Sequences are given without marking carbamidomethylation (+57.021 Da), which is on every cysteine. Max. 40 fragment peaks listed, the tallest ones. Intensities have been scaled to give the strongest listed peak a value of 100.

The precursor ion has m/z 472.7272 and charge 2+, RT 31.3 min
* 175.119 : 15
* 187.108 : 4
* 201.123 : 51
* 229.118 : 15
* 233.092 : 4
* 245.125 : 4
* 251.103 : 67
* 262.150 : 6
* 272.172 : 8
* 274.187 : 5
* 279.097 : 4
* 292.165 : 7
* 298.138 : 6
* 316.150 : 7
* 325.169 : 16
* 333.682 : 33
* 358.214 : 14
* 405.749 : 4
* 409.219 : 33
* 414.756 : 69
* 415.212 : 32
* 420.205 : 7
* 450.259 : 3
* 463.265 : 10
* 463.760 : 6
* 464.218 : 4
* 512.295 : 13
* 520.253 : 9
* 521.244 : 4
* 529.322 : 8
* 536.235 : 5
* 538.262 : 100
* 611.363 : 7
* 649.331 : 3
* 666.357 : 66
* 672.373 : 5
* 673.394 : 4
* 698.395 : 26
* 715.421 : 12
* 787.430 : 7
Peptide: DYKEFSR
Estimated probability: 0.99
Mods: none
Chemical formula: C42H61N11O14
Monoisotopic mass: 943.4399 Da
Error: -0.1 ppm
Intensity explained: 57%
Backbone bonds with an ion: 6 of 6
Organism: Aquifex aeolicus
Measured neutral mass: 943.440 Da
Order taken from the database: none
Peak identities: {"175.119": "y1", "245.125": "y2-NH3", "251.103": "a2", "262.150": "y2", "279.097": "b2", "292.165": "int YK", "325.169": "y5-NH3++", "333.682": "y5++", "409.219": "y3", "415.212": "y6++", "464.218": "prec-NH3++", "520.253": "y4-H2O", "536.235": "b4", "538.262": "y4", "649.331": "y5-NH3", "666.357": "y5"}

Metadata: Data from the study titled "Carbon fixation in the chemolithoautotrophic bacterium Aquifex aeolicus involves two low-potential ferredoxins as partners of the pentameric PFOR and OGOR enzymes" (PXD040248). Derived from Aquifex aeolicus. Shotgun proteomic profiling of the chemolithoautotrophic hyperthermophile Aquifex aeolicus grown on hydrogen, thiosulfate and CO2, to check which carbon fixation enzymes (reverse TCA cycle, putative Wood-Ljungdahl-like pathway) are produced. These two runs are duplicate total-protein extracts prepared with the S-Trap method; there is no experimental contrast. Sample conditions: strain: VF5; material: cells; medium: SME mineral medium with H2/CO2 and thiosulfate; time: late exponential phase; extract: soluble fraction. Protein cleavage by trypsin. The measurements used Q Exactive as the mass spectrometer and HCD for fragmentation.